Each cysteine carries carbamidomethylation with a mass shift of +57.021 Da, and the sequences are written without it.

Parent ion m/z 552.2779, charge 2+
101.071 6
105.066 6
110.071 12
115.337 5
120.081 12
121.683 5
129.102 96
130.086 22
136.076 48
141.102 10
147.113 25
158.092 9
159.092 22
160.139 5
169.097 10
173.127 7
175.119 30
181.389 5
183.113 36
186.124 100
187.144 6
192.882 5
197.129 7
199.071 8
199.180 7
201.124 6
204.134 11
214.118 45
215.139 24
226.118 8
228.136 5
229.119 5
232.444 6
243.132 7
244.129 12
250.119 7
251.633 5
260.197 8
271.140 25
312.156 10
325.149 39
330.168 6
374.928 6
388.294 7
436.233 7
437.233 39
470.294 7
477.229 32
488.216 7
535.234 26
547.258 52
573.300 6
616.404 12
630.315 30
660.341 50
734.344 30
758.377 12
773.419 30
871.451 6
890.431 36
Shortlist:
- NVGVWASGEGK, almost certain
Modifications: none; Elemental formula: C48H74N14O16; Error: +0.5 ppm; Intensity explained: 39%; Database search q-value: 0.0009; Protein's organism: Homo sapiens; Neutral mass: 1102.541 Da
Fragment ions: 129.10 (y1-H2O), 130.09 (y1-NH3), 147.11 (y1), 159.09 (immonium W), 186.12 (a2), 204.13 (y2), 214.12 (b2), 271.14 (b3), 477.23 (y5), 734.34 (y7), 890.43 (y9)

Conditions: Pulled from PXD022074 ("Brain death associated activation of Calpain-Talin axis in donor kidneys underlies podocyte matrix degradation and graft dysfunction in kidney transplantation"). Taxonomy: Homo sapiens. Recorded for this sample: run type: fraction series; material: kidney cortex biopsy, pooled; fraction: gel slice 16. Enzyme used for proteolysis: trypsin. Acquisition was done on Q Exactive HF.